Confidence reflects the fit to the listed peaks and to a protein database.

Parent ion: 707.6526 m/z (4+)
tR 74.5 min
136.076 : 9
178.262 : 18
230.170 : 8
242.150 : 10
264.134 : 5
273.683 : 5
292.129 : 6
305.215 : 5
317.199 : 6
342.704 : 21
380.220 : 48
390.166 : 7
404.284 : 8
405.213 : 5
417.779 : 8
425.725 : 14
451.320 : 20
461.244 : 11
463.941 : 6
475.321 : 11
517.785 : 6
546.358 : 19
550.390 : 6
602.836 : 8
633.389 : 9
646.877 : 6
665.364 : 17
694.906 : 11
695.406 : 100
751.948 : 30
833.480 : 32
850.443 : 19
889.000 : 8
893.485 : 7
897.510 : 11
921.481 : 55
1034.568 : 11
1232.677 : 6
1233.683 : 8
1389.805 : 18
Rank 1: [TMTpro]-VAASC[Carbamidomethyl]GAIQYIPTELDQVRK[TMTpro] - high
PTMs: a TMTpro tag on the N-terminus, carbamidomethylation on C5 and a TMTpro tag on K20 | Calculated monoisotopic mass: 2826.5559 Da | Explained intensity: 68% | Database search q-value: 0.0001 | Protein: Eukaryotic translation initiation factor 3 subunit M (Eif3m, Q99JX4) | Protein positions: 130-149 | Taxon: Mus musculus | Neutral mass: 2826.581 Da | Order not fixed by the main ion series: C5-G6, T13-L15, Q17-R19
Fragment assignments: y1 = 451.320, y4²⁺ = 417.779, y5³⁺ = 317.199, y8²⁺ = 646.877, y9 = 1389.805, y9²⁺ = 695.406, y9³⁺ = 463.941, y10²⁺ = 751.948, y11²⁺ = 833.480, y12²⁺ = 897.510, b1 = 404.284, b2 = 475.321, b3 = 546.358, b4 = 633.389, b6 = 850.443, b7 = 921.481, b8 = 1034.568, y12-NH3²⁺ = 889.000, a7 = 893.485, internal-IQ = 242.150, internal-QY-CO = 264.134, internal-QY = 292.129, internal-IQY = 405.213, immonium Y = 136.076, whole tag = 305.215

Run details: Organism: Mus musculus. For digestion, trypsin was used. Spectra were acquired by HCD fragmentation; the instrument was Orbitrap Fusion Lumos.